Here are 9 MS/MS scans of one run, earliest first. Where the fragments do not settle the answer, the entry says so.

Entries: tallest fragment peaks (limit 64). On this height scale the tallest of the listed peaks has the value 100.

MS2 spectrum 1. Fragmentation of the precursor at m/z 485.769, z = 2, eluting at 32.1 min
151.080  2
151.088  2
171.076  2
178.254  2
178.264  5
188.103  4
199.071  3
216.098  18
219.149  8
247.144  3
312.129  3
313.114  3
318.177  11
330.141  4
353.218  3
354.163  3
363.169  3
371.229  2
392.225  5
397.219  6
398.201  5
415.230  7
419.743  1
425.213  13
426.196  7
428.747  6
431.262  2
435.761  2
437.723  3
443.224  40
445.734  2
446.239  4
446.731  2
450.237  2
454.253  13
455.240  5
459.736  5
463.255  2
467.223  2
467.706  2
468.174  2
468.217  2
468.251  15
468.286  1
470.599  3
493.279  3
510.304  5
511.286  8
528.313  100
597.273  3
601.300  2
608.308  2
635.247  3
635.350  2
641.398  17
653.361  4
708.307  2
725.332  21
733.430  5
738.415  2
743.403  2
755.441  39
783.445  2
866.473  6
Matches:
- NTNIPIGNK: 99%
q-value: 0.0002
Fragment ions:
* 188.10 = a2
* 199.07 = b2-NH3
* 216.10 = b2
* 312.13 = b3-H2O
* 313.11 = b3-NH3
* 318.18 = y3
* 330.14 = b3
* 415.23 = a4
* 419.74 = y8-H2O(2+)
* 425.21 = b4-H2O
* 426.20 = b4-NH3
* 428.75 = y8(2+)
* 431.26 = y4
* 443.22 = b4
* 511.29 = y5-NH3
* 528.31 = y5
* 635.35 = b6-H2O
* 641.40 = y6
* 653.36 = b6
* 738.42 = y7-NH3
* 755.44 = y7

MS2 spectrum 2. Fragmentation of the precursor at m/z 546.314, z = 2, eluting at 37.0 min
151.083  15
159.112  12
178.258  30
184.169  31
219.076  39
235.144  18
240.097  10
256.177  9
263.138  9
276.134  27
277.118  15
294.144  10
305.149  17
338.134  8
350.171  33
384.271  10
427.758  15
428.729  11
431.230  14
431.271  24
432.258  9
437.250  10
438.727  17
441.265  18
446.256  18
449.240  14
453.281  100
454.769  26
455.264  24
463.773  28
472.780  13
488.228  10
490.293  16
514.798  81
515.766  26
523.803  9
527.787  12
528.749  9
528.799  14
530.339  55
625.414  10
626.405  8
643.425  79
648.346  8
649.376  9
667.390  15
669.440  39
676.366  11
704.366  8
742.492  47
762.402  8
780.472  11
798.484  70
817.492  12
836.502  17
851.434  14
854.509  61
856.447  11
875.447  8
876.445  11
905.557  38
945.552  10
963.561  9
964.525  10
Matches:
- RVKATIEQF: 99%
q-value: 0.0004
Fragment ions:
* 256.18 = b2
* 276.13 = y2-H2O
* 277.12 = y2-NH3
* 294.14 = y2
* 384.27 = b3
* 454.77 = b8-H2O(2+)
* 455.26 = b8-NH3(2+)
* 463.77 = b8(2+)
* 669.44 = b6
* 780.47 = b7-H2O
* 798.48 = b7
Another precursor seems to contribute: SVYVLVRQK, 2+, precursor 546.33. Ions: b3 350.17, y3 431.27, b4 449.24, y4 530.34, y5 643.43, y6 742.49, b7 817.49, y7 905.56, b8 945.55

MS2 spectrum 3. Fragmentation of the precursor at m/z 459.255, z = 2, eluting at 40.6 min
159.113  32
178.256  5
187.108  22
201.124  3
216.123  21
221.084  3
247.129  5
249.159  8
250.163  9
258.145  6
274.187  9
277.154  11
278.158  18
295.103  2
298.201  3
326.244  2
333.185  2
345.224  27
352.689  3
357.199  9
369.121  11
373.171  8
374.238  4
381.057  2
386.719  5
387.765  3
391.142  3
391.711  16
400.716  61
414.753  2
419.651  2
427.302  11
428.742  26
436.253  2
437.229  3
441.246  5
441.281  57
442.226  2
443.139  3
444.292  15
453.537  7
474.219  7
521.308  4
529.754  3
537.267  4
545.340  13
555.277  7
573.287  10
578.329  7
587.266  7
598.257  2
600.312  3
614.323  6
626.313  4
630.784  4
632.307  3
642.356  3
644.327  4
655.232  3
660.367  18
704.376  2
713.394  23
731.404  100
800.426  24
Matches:
- SVADTVARV: 99%
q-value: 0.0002
Fragment ions:
* 159.11 = a2
* 187.11 = b2
* 201.12 = internal TV
* 258.15 = b3
* 274.19 = y2
* 345.22 = y3
* 357.20 = y7-H2O(2+)
* 373.17 = b4
* 391.71 = b8-H2O(2+)
* 400.72 = b8(2+)
* 444.29 = y4
* 474.22 = b5
* 545.34 = y5
* 555.28 = b6-H2O
* 573.29 = b6
* 626.31 = b7-H2O
* 642.36 = y6-H2O
* 644.33 = b7
* 660.37 = y6
* 713.39 = y7-H2O
* 731.40 = y7
* 800.43 = b8

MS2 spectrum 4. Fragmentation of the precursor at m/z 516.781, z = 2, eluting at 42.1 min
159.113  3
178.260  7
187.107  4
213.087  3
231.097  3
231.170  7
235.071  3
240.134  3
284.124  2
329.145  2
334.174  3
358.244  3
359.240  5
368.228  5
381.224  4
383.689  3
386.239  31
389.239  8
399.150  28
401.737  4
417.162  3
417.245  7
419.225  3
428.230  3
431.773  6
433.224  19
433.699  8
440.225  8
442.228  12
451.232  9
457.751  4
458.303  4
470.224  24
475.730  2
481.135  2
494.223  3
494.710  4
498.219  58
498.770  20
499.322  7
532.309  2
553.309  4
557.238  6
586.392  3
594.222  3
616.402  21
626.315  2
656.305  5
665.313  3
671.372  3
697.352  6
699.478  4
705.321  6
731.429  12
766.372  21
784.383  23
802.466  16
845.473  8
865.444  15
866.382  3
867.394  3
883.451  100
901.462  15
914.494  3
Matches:
- ETADVKASVL: 99%
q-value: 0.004
Fragment ions:
* 159.11 = internal SV-CO
* 187.11 = internal SV
* 213.09 = b2-H2O
* 231.10 = b2
* 231.17 = y2
* 284.12 = b3-H2O
* 386.24 = internal VKAS
* 389.24 = y4
* 399.15 = b4-H2O
* 401.74 = y8(2+)
* 417.16 = b4
* 442.23 = b9-H2O(2+)
* 451.23 = b9(2+)
* 498.22 = b5-H2O
* 499.32 = y5-H2O
* 616.40 = y6
* 626.32 = b6-H2O
* 697.35 = b7-H2O
* 731.43 = y7
* 784.38 = b8-H2O
* 802.47 = y8
* 883.45 = b9-H2O
* 901.46 = b9

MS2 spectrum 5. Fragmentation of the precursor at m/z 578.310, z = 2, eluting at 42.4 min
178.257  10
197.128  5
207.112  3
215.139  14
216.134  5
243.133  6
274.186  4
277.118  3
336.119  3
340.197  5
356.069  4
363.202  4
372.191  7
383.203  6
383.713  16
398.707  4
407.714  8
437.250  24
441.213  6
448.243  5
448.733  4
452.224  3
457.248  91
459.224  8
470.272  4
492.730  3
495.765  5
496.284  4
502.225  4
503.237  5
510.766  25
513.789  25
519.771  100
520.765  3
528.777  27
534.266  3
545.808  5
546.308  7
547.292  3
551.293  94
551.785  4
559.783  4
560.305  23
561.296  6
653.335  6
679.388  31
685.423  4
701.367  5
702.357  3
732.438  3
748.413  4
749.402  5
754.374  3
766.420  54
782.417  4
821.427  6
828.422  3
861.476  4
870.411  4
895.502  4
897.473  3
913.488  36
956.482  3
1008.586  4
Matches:
- EIFSKNYRV: 99%
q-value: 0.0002
Fragment ions:
* 215.14 = a2
* 216.13 = internal SK
* 243.13 = b2
* 274.19 = y2
* 340.20 = y5(2+)
* 363.20 = internal FSK
* 372.19 = b3-H2O
* 383.71 = y6(2+)
* 437.25 = y3
* 448.24 = y7-H2O(2+)
* 448.73 = y7-NH3(2+)
* 457.25 = y7(2+)
* 459.22 = b4-H2O
* 510.77 = b8-H2O(2+)
* 513.79 = y8(2+)
* 519.77 = b8(2+)
* 534.27 = y4-NH3
* 551.29 = y4
* 679.39 = y5
* 701.37 = b6-H2O
* 748.41 = y6-H2O
* 766.42 = y6
* 913.49 = y7

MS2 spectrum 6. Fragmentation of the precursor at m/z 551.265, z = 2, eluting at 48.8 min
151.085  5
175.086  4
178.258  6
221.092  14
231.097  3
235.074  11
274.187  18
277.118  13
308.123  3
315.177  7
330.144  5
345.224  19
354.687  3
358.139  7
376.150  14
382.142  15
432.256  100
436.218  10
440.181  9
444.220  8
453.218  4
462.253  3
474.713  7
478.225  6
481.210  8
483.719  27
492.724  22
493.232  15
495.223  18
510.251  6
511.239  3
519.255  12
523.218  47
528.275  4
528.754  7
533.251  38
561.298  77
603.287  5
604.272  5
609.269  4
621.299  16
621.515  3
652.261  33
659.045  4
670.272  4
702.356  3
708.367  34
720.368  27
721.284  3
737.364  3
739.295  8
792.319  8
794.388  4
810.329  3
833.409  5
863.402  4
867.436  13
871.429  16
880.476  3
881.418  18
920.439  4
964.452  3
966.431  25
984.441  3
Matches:
- ETYFESARV: 99%
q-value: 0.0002
Fragment ions:
* 231.10 = b2
* 274.19 = y2
* 277.12 = internal FE
* 315.18 = internal SAR
* 345.22 = y3
* 354.69 = y6(2+)
* 376.15 = b3-H2O
* 432.26 = y4
* 436.22 = y7(2+)
* 440.18 = internal YFE
* 444.22 = internal ESAR
* 478.23 = y8-NH3(2+)
* 483.72 = b8-H2O(2+)
* 492.72 = b8(2+)
* 523.22 = b4-H2O
* 561.30 = y5
* 652.26 = b5-H2O
* 670.27 = b5
* 708.37 = y6
* 739.30 = b6-H2O
* 810.33 = b7-H2O
* 871.43 = y7
* 966.43 = b8-H2O
* 984.44 = b8

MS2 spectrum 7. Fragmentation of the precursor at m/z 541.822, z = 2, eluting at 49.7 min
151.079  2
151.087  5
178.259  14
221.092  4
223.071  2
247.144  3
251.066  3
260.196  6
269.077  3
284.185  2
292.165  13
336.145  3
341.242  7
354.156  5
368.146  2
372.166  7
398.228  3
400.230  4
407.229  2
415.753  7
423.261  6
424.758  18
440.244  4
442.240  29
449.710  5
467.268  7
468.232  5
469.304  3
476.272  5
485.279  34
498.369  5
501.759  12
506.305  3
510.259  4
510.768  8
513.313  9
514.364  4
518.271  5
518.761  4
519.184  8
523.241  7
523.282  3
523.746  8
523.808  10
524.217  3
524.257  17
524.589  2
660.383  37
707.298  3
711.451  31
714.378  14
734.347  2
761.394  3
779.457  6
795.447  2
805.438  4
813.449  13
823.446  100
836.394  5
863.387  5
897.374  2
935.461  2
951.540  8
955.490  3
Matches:
- ATARIFYKL: 99%
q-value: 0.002
Fragment ions:
* 260.20 = y2
* 400.23 = b4
* 423.26 = y3
* 467.27 = b8-H2O(2+)
* 476.27 = b8(2+)
* 506.31 = y8(2+)
* 513.31 = b5
* 660.38 = b6
* 795.45 = a7
* 805.44 = b7-H2O
* 823.45 = b7
* 951.54 = b8

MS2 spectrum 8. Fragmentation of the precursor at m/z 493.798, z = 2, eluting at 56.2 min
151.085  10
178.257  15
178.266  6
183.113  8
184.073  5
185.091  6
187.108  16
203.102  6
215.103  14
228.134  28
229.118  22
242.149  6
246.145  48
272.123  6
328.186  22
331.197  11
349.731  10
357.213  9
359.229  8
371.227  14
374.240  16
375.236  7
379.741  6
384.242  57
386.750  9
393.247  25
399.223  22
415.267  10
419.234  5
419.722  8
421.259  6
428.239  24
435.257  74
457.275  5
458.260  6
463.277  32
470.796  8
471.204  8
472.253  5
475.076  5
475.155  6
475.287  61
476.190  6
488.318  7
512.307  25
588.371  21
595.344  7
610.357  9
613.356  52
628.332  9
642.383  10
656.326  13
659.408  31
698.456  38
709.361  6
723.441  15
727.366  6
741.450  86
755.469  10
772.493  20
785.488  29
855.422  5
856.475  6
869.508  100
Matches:
- DVIALTKQV: 99%
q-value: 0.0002
Fragment ions:
* 187.11 = a2
* 215.10 = b2
* 228.13 = y2-H2O
* 229.12 = y2-NH3
* 246.15 = y2
* 328.19 = b3
* 357.21 = y3-NH3
* 371.23 = b7(2+)
* 374.24 = y3
* 386.75 = y7(2+)
* 399.22 = b4
* 435.26 = b8(2+)
* 457.28 = y4-H2O
* 458.26 = y4-NH3
* 475.29 = y4
* 512.31 = b5
* 588.37 = y5
* 595.34 = b6-H2O
* 613.36 = b6
* 642.38 = y6-NH3
* 659.41 = y6
* 723.44 = b7-H2O
* 741.45 = b7
* 755.47 = y7-NH3
* 772.49 = y7
* 869.51 = b8

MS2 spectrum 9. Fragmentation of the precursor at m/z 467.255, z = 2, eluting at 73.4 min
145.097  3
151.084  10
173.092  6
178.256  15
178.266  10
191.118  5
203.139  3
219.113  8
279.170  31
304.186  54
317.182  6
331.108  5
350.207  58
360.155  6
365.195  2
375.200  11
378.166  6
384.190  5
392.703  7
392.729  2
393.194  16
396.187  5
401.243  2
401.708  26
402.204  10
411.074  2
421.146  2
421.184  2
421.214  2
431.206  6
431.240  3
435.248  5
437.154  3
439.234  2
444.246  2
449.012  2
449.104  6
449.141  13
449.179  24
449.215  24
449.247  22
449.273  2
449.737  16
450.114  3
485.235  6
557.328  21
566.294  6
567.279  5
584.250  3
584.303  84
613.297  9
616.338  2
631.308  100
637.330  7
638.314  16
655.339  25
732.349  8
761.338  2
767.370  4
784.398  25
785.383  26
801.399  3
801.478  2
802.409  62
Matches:
- QQDLVAFL: 70%
- EVANAVAFI: 15%
Fragment ions, assuming the first:
* 191.12 = internal AF-CO
* 219.11 = internal AF
* 279.17 = y2
* 350.21 = y3
* 449.27 = y4
* 485.24 = b4
* 566.29 = b5-H2O
* 567.28 = b5-NH3
* 584.30 = b5
* 637.33 = b6-H2O
* 638.31 = b6-NH3
* 655.34 = b6
* 784.40 = b7-H2O
* 785.38 = b7-NH3
* 802.41 = b7

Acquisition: The sample is from Homo sapiens. Protease digestion: not performed. MS2 spectra: CID, acquired on Orbitrap Fusion Lumos.